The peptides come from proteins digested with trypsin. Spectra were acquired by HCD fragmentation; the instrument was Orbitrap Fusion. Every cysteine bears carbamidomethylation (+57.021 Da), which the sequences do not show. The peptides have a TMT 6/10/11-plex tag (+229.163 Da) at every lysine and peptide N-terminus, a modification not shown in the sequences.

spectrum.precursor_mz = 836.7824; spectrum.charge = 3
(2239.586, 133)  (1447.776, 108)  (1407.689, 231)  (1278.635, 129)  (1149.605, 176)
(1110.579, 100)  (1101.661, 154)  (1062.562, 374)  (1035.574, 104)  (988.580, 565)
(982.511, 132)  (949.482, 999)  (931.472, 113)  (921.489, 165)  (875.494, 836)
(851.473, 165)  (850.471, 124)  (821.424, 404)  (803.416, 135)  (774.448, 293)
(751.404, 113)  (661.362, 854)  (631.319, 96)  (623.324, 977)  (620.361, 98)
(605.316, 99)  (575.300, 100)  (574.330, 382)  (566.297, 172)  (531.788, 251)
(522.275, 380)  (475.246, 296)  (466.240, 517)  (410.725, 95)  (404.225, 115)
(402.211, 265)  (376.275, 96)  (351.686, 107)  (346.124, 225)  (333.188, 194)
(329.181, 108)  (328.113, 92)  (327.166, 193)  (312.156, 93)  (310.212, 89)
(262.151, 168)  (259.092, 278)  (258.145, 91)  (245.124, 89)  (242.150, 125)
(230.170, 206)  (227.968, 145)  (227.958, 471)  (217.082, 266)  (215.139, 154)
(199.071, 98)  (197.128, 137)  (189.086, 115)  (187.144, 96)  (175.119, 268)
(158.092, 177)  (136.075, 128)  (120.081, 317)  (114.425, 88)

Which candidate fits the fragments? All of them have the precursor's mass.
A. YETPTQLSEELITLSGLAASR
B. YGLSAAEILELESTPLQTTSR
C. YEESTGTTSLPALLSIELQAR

A
Ion types: b and y; matched: 18 for A, 3 for B and 2 for C.

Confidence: near certain
Ions assigned: y1 (175.119), y2 (262.151), y3 (333.188), y4 (404.225), y6 (574.330), y7 (661.362), y8 (774.448), y9 (875.494), y10 (988.580), y11 (1101.661), b2 (522.275), b3 (623.324), b5 (821.424), b6 (949.482), b7 (1062.562), b8 (1149.605), b9 (1278.635), b10 (1407.689), y1-NH3 (158.092), y2-NH3 (245.124), b3-H2O (605.316), b5-H2O (803.416), b6-H2O (931.472), a6 (921.489), IT-CO internal (187.144), SE-CO internal (189.086), IT-H2O internal (197.128), SE-H2O internal (199.071), IT internal (215.139), SE internal (217.082), QL internal (242.150), LSG internal (258.145), EE internal (259.092), PTQ internal (327.166), SEE-H2O internal (328.113), QLS internal (329.181), SEE internal (346.124), imm Y (136.075), whole tag (230.170)